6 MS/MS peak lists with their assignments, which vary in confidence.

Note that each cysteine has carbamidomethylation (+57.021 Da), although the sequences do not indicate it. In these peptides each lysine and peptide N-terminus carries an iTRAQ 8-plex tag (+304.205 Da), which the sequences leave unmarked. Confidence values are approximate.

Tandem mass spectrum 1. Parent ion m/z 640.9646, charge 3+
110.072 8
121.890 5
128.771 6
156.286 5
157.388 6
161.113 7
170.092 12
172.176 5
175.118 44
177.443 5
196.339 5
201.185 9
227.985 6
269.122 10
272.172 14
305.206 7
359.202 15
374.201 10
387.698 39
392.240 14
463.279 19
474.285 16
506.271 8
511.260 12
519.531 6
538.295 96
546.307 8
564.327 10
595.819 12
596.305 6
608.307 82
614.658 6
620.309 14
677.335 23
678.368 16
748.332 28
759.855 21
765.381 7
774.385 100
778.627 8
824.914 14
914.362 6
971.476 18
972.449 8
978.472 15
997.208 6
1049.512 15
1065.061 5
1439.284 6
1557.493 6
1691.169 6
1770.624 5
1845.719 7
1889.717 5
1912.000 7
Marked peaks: 175.118 = y1 | 269.122 = int. PGN | 272.172 = y2 | 359.202 = y3 | 387.698 = y7^2+ | 392.240 = b1 | 463.279 = b2 | 506.271 = y4 | 564.327 = b3 | 608.307 = parent-H3PO4^3+ | 620.309 = y5 | 677.335 = y6 | 678.368 = b4 | 774.385 = y7 | 971.476 = y10-H2O | 972.449 = y10-NH3 | 978.472 = b8-H3PO4 | 1049.512 = b9-H3PO4
Top hit: SATNS[+79.9663]SGSAPGNFSPR (medium); alternatively SATNSS[+79.9663]GSAPGNFSPR (very low); alternatively SATNSSGS[+79.9663]APGNFSPR (very low)

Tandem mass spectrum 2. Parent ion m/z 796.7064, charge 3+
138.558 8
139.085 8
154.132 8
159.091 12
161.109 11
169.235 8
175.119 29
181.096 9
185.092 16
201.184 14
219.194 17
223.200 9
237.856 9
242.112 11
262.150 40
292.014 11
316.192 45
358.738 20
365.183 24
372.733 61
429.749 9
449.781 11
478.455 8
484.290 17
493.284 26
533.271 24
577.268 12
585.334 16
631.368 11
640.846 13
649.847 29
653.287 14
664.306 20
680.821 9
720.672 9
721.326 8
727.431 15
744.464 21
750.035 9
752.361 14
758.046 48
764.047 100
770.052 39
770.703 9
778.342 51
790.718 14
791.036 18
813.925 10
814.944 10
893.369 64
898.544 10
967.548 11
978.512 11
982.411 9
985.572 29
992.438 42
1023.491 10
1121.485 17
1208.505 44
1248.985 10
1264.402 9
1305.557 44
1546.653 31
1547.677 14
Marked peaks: 159.091 = immonium W | 175.119 = y1 | 185.092 = int. SP | 242.112 = int. PGS | 262.150 = y2 | 316.192 = b3-H3PO4^2+ | 365.183 = b3^2+ | 372.733 = b4-H3PO4^2+ | 449.781 = b6-H3PO4^2+ | 493.284 = b7-H3PO4^2+ | 533.271 = b7-H2O^2+ | 577.268 = y4 | 585.334 = b9-H3PO4^2+ | 631.368 = b3-H3PO4 | 649.847 = b10-H3PO4^2+ | 653.287 = y11^2+ | 664.306 = y5 | 744.464 = b4-H3PO4 | 764.047 = parent-H3PO4^3+ | 778.342 = y6 | 790.718 = parent-H2O^3+ | 791.036 = parent-NH3^3+ | 813.925 = b13-H3PO4^2+ | 893.369 = y7 | 898.544 = b6-H3PO4 | 978.512 = b6-H2O | 985.572 = b7-H3PO4 | 992.438 = y8 | 1121.485 = y9 | 1208.505 = y10 | 1305.557 = y11 | 1546.653 = y14
Top hit: TRS[+79.9663]LPGSPSEVDNSWESR (medium); alternatively T[+79.9663]RSLPGSPSEVDNSWESR (very low)

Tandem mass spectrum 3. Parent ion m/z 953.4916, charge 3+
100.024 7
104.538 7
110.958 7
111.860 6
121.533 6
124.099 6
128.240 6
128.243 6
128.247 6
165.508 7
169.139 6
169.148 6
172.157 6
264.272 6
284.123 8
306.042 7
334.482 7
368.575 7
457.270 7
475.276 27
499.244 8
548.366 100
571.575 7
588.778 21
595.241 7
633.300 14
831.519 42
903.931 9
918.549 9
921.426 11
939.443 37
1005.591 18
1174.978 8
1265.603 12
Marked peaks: 475.276 = b2-H3PO4 | 499.244 = int. PTGAAT | 548.366 = y2 | 831.519 = y5 | 918.549 = y6 | 921.426 = b6-H2O | 939.443 = b6 | 1005.591 = y7 | 1265.603 = b10
Top hit: TS[+79.9663]PPTAPTGAATESTVSSPSVPK (medium); alternatively T[+79.9663]SPPTAPTGAATESTVSSPSVPK (very low)

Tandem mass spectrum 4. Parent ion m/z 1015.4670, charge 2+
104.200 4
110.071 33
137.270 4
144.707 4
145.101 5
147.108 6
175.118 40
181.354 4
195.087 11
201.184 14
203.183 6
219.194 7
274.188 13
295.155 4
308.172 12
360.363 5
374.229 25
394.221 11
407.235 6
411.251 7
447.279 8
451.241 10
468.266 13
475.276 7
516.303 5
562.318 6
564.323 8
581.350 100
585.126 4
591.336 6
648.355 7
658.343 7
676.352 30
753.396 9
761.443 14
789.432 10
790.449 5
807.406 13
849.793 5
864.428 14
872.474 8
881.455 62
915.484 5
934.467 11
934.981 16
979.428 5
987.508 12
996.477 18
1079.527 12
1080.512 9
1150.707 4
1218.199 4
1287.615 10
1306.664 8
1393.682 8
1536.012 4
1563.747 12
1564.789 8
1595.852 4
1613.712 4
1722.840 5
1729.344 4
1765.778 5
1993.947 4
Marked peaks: 110.071 = immonium H | 175.118 = y1 | 195.087 = int. GH | 274.188 = y2 | 308.172 = int. IGH | 394.221 = y3-NH3 | 451.241 = y4-NH3 | 468.266 = y4 | 475.276 = b2-H3PO4 | 562.318 = b3-H3PO4 | 564.323 = y5-NH3 | 581.350 = y5 | 676.352 = b4-H3PO4 | 753.396 = y7 | 789.432 = b5-H3PO4 | 864.428 = y8-NH3 | 881.455 = y8 | 996.477 = y9 | 1393.682 = y13-CH4SO
Top hit: S[+79.9663]TSNLM[+15.9949]DQGDIGHVR (medium); alternatively STS[+79.9663]NLM[+15.9949]DQGDIGHVR (very low); alternatively ST[+79.9663]SNLM[+15.9949]DQGDIGHVR (very low)

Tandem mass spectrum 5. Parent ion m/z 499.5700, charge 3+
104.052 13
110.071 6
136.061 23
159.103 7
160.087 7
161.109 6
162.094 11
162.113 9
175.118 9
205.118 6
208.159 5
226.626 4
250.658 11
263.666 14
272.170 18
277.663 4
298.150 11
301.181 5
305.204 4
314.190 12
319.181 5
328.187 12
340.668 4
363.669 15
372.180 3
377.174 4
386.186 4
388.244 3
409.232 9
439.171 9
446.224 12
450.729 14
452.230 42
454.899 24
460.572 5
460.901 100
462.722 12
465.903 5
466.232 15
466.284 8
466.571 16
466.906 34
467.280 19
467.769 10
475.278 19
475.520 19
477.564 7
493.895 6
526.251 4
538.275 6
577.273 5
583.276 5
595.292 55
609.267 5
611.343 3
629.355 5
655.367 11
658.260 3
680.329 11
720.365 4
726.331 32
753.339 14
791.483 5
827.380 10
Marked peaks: 104.052 = immonium M | 110.071 = immonium H | 175.118 = y1 | 205.118 = y3^2+ | 272.170 = y2 | 298.150 = y5^2+ | 363.669 = y6^2+ | 409.232 = y3 | 462.722 = y8^2+ | 466.906 = parent-H3PO4^3+ | 475.278 = b2-H3PO4 | 538.275 = y4 | 595.292 = y5 | 726.331 = y6 | 753.339 = b4-H2O | 827.380 = y7
Top hit: TS[+79.9663]PTMGEHPR (medium); alternatively T[+79.9663]SPTMGEHPR (very low)

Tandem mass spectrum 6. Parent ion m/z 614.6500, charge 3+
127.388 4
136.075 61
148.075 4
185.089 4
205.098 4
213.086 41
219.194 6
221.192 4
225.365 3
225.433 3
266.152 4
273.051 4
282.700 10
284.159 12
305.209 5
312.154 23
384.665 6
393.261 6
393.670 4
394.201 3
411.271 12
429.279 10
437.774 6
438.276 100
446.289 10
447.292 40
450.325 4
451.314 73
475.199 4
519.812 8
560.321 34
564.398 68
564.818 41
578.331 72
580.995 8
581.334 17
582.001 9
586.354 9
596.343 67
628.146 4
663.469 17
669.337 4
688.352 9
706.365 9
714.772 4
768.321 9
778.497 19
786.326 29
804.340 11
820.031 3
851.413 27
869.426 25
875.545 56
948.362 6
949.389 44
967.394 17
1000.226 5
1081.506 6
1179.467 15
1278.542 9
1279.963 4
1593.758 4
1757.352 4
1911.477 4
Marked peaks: 136.075 = immonium Y | 185.089 = int. PD-CO | 213.086 = int. PD | 282.700 = y2^2+ | 305.209 = whole tag | 312.154 = int. PDV | 429.279 = y5-H2O^2+ | 438.276 = y5^2+ | 451.314 = y1 | 519.812 = y6^2+ | 564.398 = y2 | 582.001 = parent-H3PO4^3+ | 663.469 = y3 | 706.365 = b5-H3PO4 | 778.497 = y4 | 786.326 = b5-H2O | 804.340 = b5 | 869.426 = b6-H3PO4 | 875.545 = y5 | 949.389 = b6-H2O | 967.394 = b6 | 1081.506 = b8-H3PO4 | 1179.467 = b8 | 1278.542 = b9
Top hit: SS[+79.9663]GTSYPDVLK (low); alternatively S[+79.9663]SGTSYPDVLK (very low); alternatively SSGT[+79.9663]SYPDVLK (very low)

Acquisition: Sample species: Phaeodactylum tricornutum. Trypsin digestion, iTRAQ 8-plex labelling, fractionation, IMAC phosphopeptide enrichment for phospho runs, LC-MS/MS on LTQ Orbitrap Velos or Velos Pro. Protease for the digest: trypsin. The data come from LTQ Orbitrap Velos.